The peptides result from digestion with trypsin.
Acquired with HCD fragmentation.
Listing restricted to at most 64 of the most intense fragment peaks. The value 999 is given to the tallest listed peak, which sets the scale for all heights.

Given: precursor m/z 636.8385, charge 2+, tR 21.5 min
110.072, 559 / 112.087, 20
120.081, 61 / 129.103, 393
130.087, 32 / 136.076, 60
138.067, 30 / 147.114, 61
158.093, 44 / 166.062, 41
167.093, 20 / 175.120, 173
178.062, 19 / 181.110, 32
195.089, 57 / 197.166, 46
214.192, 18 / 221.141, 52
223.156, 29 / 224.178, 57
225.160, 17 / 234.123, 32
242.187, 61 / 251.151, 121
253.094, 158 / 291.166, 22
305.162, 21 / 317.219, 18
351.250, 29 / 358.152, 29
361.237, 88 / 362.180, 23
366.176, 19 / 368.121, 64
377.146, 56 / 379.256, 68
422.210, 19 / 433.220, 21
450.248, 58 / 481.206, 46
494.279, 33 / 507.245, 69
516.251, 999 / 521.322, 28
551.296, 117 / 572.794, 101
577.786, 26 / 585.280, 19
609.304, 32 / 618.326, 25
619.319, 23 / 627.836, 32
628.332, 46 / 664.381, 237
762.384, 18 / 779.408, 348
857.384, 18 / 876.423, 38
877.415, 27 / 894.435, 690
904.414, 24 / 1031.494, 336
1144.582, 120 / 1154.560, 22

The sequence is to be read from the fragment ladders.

The precursor appears at m/z 636.8385 with charge 2+; its neutral mass is 1271.662 Da.

The y ladder begins at 19.018 (water plus a proton) and is read from the C-terminus:
y1 175.120: +156.102 = R
y? 450.248: +275.128 = a gap consistent with F + Q, or K + M(+15.99)
y? 551.296: +101.048 = T
y? 664.381: +113.085 = L/I
y? 779.408: +115.027 = D
y? 894.435: +115.027 = D
y? 1031.494: +137.059 = H
y? 1144.582: +113.088 = L/I
Subtract the last y ion from the whole peptide (MH+): 128.09 = K

Stepping through the b ions from the N-terminus, beginning from a proton (1.007):
b2 242.187: +241.180 = a gap consistent with K + L/I
b4 494.279: +252.092 = a gap consistent with D + H
b5 609.304: +115.025 = D

Sequence with mass gaps: KLHDDLT(275.128 Da)R. L is written for L/I.

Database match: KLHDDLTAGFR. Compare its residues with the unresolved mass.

275.128: AGF, 275.127 by calculation
Whole peptide: calculated 1271.662 Da, measured 1271.662.

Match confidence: almost certain, 99%
What each peak is:
110.072	immonium H
112.087	immonium R-NH3
120.081	immonium F
158.093	y1-NH3
175.120	y1
214.192	a2
223.156	internal-LH-CO
224.178	b2-H2O
225.160	b2-NH3
242.187	b2
251.151	internal-LH
253.094	internal-HD
305.162	y2-NH3
351.250	a3
361.237	b3-H2O
362.180	y3-NH3
366.176	internal-LHD
368.121	internal-HDD
433.220	y4-NH3
450.248	y4
481.206	internal-LHDD
494.279	b4
507.245	y9-H2O 2+
516.251	y9 2+
551.296	y5
572.794	y10 2+
609.304	b5
627.836	precursor-H2O 2+
628.332	precursor-NH3 2+
664.381	y6
762.384	y7-NH3
779.408	y7
876.423	y8-H2O
877.415	y8-NH3
894.435	y8
1031.494	y9
1144.582	y10